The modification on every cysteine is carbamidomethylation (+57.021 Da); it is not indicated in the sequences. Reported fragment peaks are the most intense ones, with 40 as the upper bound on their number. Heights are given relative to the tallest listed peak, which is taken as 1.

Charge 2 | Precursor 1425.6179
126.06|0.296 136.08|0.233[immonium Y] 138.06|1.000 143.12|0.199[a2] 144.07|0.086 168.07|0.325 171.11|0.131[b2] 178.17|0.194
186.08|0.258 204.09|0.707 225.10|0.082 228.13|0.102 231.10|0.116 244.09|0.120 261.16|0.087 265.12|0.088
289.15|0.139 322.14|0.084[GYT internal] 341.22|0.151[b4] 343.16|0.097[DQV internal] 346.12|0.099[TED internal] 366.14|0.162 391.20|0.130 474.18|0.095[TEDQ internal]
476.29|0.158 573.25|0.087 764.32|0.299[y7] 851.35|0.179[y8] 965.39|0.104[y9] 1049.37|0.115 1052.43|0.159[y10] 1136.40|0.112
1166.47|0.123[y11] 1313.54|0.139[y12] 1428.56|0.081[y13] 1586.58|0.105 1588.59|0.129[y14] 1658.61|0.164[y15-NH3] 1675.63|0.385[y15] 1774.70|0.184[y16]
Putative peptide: GILGYTEDQVVSCDFNSNSHSSTFDA (confidence 0.90)
PTMs: only the fixed ones
Elemental formula: C120H176N32O47S
Precursor error: +4.4 ppm
Share of listed intensity explained: 40%
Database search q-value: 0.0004
Neutral mass: 2849.221 Da
Order not shown by the fragments: G1-I2, L3-G4, Y5-V10, H20-A26

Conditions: The sample: organism: Mus musculus; material: brain; treatment: sialidase. enzyme=trypsin. Mass spectrometer: Orbitrap Fusion Lumos. Fragmentation method: HCD.